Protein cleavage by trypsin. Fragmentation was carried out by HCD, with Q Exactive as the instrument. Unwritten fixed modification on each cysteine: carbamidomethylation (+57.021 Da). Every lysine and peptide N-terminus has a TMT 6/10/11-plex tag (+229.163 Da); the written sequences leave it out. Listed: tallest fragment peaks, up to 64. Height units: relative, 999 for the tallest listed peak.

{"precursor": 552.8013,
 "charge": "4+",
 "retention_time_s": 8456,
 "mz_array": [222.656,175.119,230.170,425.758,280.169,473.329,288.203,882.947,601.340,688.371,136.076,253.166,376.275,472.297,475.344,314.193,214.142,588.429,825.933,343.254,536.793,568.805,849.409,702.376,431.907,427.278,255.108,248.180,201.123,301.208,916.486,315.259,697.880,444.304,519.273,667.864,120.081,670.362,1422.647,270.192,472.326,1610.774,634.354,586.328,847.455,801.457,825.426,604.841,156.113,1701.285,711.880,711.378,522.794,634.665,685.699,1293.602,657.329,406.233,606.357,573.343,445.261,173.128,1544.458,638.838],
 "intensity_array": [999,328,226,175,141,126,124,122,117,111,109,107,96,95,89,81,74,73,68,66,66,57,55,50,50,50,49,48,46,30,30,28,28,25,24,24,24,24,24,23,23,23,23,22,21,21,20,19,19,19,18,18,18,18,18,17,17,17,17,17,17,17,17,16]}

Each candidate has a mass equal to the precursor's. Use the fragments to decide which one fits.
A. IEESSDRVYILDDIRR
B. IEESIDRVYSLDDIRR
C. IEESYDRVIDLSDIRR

B (IEESIDRVYSLDDIRR).

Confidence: 99%
Peak assignments: Imm-Y 136.076; int SI-CO 173.128; y1 175.119; int SI 201.123; y3-NH3++ 214.142; y3++ 222.656; whole tag 230.170; int IR 270.192; y4++ 280.169; y2-NH3 314.193; a1 315.259; b1 343.254; y3-NH3 427.278; y3 444.304; b2 472.297; y8++ 519.273; b7++ 536.793; y9++ 568.805; a3 573.343; b8++ 586.328; b3 601.340; y5-NH3 657.329; b9++ 667.864; b4-H2O 670.362; b4 688.371; b10-H2O++ 702.376; b10++ 711.378; b10++ 13C 711.880; b5 801.457; b12++ 825.426; b13++ 882.947; b6 916.486